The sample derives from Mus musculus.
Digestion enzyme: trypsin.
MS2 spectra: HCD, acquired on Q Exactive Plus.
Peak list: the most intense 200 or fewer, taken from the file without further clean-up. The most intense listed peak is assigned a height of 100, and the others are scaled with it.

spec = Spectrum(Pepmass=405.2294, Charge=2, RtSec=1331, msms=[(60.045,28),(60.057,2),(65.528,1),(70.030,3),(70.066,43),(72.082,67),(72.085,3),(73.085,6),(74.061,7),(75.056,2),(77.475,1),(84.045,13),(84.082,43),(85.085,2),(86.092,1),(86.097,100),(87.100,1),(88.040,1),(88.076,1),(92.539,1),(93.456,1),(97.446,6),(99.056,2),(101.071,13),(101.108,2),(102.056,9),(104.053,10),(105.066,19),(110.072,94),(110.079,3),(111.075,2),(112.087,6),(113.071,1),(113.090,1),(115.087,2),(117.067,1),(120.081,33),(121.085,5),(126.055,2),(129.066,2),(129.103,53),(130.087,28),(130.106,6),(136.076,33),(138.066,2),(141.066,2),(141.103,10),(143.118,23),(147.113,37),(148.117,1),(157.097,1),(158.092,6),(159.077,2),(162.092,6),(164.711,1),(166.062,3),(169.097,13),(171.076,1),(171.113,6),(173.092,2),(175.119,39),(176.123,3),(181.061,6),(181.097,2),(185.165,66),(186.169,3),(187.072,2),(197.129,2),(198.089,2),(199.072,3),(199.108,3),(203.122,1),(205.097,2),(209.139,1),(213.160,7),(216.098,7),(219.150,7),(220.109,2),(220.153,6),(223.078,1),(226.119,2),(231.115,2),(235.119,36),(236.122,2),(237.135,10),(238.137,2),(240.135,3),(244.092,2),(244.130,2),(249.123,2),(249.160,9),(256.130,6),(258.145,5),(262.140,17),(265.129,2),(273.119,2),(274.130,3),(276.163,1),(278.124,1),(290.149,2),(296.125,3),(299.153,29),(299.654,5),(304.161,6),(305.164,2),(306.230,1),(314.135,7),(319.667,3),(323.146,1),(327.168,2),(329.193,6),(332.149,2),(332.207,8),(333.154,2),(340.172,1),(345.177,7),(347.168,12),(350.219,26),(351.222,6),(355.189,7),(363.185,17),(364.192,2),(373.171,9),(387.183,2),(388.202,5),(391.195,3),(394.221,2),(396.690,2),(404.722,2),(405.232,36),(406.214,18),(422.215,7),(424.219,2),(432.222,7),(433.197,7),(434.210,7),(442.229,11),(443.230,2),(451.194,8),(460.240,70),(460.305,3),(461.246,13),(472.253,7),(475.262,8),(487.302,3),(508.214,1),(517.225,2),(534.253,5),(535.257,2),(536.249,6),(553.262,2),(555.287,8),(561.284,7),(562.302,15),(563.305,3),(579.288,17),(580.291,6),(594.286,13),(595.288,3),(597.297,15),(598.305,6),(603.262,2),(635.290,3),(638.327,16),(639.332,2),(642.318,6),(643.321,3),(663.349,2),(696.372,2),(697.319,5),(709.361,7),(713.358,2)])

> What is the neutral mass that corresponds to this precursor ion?
The expression (m/z − 1.00728) × 2 evaluates to 808.444 Da.

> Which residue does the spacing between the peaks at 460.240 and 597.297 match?
The step is 137.057; histidine (H) has residue mass 137.059 and matches it.

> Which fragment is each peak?
147.113,y1 +K
262.140,y2 +D
363.185,y3 +T
460.240,y4 +P
597.297,y5 +H
299.153,y5++
696.372,y6 +V
213.160,b2 +LV
350.219,b3 +H
663.349,b6 +PTD
129.103,y1-H2O
130.087,y1-NH3
244.130,y2-H2O
345.177,y3-H2O
442.229,y4-H2O
579.288,y5-H2O
290.149,y5-H2O++
340.172,y6-NH3++
332.207,b3-H2O
185.165,a2
405.232,precursor++
171.113,internal PT-CO
181.097,internal PT-H2O
199.108,internal PT
209.139,internal VH-CO
235.119,internal HP
237.135,internal VH
296.125,internal PTD-H2O
314.135,internal PTD
451.194,internal HPTD
70.066,imm. P
72.082,imm. V
74.061,imm. T
84.082,imm. K-NH3
86.097,imm. L/I
88.040,imm. D
101.108,imm. K
110.072,imm. H
73.085,imm. V isotope
85.085,imm. K-NH3 isotope
87.100,imm. L/I isotope
111.075,imm. H isotope
130.106,y1-H2O isotope
148.117,y1 isotope
186.169,a2 isotope
236.122,internal HP isotope
238.137,internal VH isotope
299.654,y5++ isotope
351.222,b3 isotope
364.192,y3 isotope
443.230,y4-H2O isotope
461.246,y4 isotope
580.291,y5-H2O isotope
598.305,y5 isotope

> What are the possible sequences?
LVHPTDK 0.95